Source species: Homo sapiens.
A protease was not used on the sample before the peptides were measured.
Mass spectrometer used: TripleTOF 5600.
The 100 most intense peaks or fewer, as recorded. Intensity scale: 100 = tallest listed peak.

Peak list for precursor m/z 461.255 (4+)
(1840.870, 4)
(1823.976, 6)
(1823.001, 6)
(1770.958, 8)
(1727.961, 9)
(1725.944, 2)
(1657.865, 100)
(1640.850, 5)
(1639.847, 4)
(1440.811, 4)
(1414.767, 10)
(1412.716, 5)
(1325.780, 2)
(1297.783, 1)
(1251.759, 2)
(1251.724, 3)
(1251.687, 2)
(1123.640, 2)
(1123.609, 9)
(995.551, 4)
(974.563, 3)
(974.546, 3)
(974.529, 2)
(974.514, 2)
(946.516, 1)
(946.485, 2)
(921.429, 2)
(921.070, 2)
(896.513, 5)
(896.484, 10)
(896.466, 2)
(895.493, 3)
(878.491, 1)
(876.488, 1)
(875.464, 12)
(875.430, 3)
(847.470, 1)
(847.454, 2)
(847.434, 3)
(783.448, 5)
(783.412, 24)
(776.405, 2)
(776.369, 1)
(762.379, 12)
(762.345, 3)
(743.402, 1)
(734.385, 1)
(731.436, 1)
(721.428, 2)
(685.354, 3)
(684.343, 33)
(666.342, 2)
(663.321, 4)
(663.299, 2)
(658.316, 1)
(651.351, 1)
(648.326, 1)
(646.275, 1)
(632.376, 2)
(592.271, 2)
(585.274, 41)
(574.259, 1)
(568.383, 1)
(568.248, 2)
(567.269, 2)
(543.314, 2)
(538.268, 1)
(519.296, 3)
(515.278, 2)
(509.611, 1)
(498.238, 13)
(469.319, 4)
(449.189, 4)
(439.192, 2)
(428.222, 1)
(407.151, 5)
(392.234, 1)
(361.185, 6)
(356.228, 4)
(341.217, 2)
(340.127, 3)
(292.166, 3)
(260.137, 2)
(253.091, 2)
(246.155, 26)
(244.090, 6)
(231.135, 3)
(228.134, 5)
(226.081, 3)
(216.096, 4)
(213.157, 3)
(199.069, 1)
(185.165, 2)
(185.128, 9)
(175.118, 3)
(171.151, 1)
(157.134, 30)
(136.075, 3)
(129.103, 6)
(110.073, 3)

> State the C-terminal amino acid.
Residue: arginine (R).

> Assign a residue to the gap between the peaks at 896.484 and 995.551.
A gap of 99.067 fits valine (V), residue mass 99.068.

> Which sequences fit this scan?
{"AINEYKGAVIVVSHDAR": "99%"}

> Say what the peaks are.
  1657.865 y15
  585.274 y5
  684.343 y6
  157.134 a2
  246.155 y2
  783.412 y7
  498.238 y4
  1414.767 y13
  896.484 y8
  185.128 b2
  1123.609 y11
  1770.958 y16
  361.185 y3
  228.134 int(IN)
  1640.850 y15-NH3
  995.551 y9
  356.228 int(KGAV)
  1639.847 y15-H2O
  136.075 immonium Y
  340.127 int(SHD)
  1251.724 y12
  847.434 b8
  292.166 int(YK)
  175.118 y1
  110.073 immonium H
  341.217 int(GAVI)
  515.278 y14^3
  253.091 int(HD)
  568.248 y5-NH3
  946.485 b9
  567.269 y5-H2O
  439.192 int(VSHD)
  776.405 b7
  666.342 y6-H2O
  878.491 y8-H2O
  428.222 b4
  574.259 b5-NH3

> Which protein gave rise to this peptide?
ATP-binding cassette sub-family F member 1 (ABCF1, Q8NE71), residues 784 to 800.

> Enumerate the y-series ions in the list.
y1, y2, y3, y4, y5, y6, y7, y8, y9, y11, y12, y13, y14, y15 and y16.

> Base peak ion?
Ion y15 is the peak at m/z 1657.865: the last 15 residues (NEYKGAVIVVSHDAR), charge 1+.